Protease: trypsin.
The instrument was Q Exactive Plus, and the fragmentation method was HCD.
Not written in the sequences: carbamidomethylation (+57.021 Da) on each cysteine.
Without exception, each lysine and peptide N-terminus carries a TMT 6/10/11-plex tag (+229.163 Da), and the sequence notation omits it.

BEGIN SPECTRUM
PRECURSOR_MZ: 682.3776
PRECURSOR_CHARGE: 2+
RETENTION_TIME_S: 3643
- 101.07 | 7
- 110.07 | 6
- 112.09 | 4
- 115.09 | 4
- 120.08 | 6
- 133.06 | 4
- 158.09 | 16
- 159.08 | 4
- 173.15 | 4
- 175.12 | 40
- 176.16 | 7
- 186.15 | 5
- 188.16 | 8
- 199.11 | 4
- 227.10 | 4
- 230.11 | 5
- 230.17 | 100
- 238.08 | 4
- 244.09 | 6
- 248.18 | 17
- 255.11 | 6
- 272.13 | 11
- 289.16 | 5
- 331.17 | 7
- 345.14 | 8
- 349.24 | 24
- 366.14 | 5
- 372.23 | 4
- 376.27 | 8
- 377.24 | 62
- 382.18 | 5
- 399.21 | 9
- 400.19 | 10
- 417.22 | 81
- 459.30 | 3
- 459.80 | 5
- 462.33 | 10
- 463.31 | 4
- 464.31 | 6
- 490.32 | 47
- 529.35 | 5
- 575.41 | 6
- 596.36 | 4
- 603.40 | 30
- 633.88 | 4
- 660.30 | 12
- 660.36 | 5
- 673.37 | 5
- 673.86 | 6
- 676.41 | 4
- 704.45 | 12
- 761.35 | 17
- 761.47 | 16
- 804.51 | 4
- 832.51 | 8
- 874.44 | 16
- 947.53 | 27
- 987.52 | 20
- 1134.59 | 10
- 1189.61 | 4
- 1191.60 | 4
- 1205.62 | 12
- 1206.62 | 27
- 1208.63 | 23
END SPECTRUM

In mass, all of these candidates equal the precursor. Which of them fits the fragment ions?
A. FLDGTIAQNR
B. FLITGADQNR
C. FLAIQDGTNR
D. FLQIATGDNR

Answer: B, FLITGADQNR. Counting the matched b and y ions gives 8 for A, 14 for B, 6 for C and 6 for D.

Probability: 0.99
Fragment matches: imm Q 101.07 | imm R-NH3 112.09 | imm F 120.08 | y1-NH3 158.09 | internal TG 159.08 | y1 175.12 | internal TGA 230.11 | intact tag 230.17 | internal DQ 244.09 | y2-NH3 272.13 | y2 289.16 | internal TGAD 345.14 | a1 349.24 | b1 377.24 | y3-H2O 399.21 | y3-NH3 400.19 | y3 417.22 | a2 462.33 | b2 490.32 | a3 575.41 | b3 603.40 | y6 660.30 | precursor-H2O^2+ 673.37 | precursor-NH3^2+ 673.86 | b4 704.45 | y7 761.35 | b5 761.47 | a6 804.51 | b6 832.51 | y8 874.44 | b7 947.53 | y9 987.52